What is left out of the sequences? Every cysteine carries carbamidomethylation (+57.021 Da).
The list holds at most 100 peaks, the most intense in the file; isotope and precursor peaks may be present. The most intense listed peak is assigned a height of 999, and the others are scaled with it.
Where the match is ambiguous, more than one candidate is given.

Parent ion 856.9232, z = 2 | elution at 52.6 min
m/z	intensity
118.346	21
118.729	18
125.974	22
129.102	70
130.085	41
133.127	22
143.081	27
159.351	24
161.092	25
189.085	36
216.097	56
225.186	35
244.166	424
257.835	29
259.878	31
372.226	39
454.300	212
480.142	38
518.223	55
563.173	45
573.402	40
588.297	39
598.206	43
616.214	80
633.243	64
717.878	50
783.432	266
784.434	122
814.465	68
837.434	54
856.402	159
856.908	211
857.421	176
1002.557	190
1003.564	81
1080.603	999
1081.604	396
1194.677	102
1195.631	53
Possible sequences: {"STTDNNPSINTNPLPK": "90%"}
Mods: none; Calculated monoisotopic mass: 1711.8377 Da; Mass error: -3.4 ppm; Intensity explained: 62%; Bond coverage: 5 of 15; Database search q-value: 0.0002; Protein: ISWI one complex protein 3 (IOC3, P43596); Position in protein: 677-692; Taxon: Saccharomyces cerevisiae; Observed mass: 1711.832 Da; Residues the ladder does not order: S1-T2, T3-N6, P7-I9, N10-N12, P13-L14, P15-K16
Interpreted peaks:
129.102: y1-H2O
130.085: y1-NH3
161.092: a2
189.085: b2
216.097: NT internal
244.166: y2
454.300: y4
616.214: b6-NH3
633.243: b6
783.432: y7
784.434: y7 M+1
1080.603: y10
1081.604: y10 M+1

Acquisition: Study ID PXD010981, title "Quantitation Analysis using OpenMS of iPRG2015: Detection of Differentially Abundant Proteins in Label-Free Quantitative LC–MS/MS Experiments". Sample from Saccharomyces cerevisiae. Benchmark study testing how statistical analysis affects the detection of differentially abundant proteins in label-free LC-MS/MS. Four samples with a constant yeast tryptic digest background were spiked with six proteins at different known amounts, and each sample was analysed in three acquisitions. This project holds the OpenMS analysis exported to mzTab. Conditions of this sample: strain: S288c (ATCC 204508); material: tryptic digest of whole cells with spiked-in protein digests; spike-in mixture: sample 1. Cleavage enzyme: trypsin. Spectra from Q Exactive, fragmentation method HCD.